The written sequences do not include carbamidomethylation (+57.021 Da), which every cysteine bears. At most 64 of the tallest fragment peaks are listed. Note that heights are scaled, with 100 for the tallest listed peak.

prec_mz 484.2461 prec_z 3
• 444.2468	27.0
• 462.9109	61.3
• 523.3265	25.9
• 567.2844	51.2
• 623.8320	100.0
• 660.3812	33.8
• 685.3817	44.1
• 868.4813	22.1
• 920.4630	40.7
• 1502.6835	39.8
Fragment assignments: 462.91 is parent-CH4SO+++, 523.33 is y4, 623.83 is y10++, 660.38 is y5, 920.46 is y7
Best match: GM(+15.99)LNVMEHFKTK [probable]
Calculated mass: 1449.7108 Da; Observed mass: 1449.716 Da; Order not fixed by the main ion series: G1-M2, L3-V5, M6-E7, F9-K12

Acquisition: The sample was taken from Arabidopsis thaliana. For digestion, trypsin was used. Spectra were acquired on Q Exactive.